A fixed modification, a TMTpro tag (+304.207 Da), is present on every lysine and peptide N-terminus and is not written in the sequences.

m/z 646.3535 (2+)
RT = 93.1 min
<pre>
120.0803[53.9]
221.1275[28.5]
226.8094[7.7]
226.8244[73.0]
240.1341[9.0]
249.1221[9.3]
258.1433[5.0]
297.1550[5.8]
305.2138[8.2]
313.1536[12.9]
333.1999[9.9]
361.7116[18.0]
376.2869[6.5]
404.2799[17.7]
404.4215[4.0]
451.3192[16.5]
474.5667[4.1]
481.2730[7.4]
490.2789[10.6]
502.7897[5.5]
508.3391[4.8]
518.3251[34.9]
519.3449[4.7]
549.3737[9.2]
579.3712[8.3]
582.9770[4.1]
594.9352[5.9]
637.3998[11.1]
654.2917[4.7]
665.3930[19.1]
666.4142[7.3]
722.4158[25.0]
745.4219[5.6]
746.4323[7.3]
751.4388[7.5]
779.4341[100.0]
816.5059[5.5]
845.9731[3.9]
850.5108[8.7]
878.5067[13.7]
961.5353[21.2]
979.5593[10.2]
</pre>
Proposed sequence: VNFGGVTFF - 99%
Modified residues: only the fixed ones
Precursor error: -0.7 ppm
Matched intensity: 63%
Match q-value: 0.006
Residues the ladder does not order: none
Fragment ions: 779.4341 [b5]; 120.0803 [imm. F]; 518.3251 [b2]; 221.1275 [internal TF-CO]; 722.4158 [b4]; 961.5353 [b7-H2O]; 665.3930 [b3]; 404.2799 [b1]; 878.5067 [b6]; 313.1536 [y2]; 637.3998 [a3]; 979.5593 [b7]; 249.1221 [internal TF]; 240.1341 [internal GVT-H2O]; 850.5108 [a6]; 305.2138 [intact tag]; 751.4388 [a5]; 376.2869 [a1]; 258.1433 [internal GVT]

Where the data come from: enzyme=trypsin. Recorded on Orbitrap Fusion Lumos.